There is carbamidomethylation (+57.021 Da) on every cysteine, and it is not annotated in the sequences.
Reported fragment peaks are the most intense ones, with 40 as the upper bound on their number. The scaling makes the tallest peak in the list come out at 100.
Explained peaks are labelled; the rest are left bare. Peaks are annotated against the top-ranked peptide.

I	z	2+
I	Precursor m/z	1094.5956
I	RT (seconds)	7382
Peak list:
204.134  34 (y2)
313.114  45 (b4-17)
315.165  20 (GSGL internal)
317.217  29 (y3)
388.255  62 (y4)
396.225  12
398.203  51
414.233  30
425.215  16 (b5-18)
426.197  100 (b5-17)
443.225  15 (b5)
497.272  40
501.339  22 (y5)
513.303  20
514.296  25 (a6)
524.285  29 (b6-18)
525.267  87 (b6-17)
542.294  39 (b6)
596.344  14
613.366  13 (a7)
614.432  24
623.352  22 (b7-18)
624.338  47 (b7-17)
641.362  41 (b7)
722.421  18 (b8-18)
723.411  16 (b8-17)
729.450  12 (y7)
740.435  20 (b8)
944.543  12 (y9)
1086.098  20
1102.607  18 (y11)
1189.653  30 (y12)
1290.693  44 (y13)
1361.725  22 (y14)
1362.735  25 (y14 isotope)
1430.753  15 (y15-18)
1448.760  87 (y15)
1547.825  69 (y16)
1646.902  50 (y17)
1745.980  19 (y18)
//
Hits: {"QGSGLVVVSATSGTTNDLIALGK": "99%"}
Chemical formula: C93H162N26O34
Precursor error: +0.9 ppm
Bonds covered: 14 of 22
Precursor neutral mass: 2187.177 Da
Order not shown by the fragments: Q1-L5, G13-T14, T15-N16, D17-L18, G22-K23

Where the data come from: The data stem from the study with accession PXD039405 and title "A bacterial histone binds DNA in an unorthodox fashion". The sample: organism: Bdellovibrio bacteriovorus; material: cells; extract: whole cell extract; method: Q Exactive, HCD, 120 min gradient. The proteins had been digested by trypsin. The fragmentation method was HCD.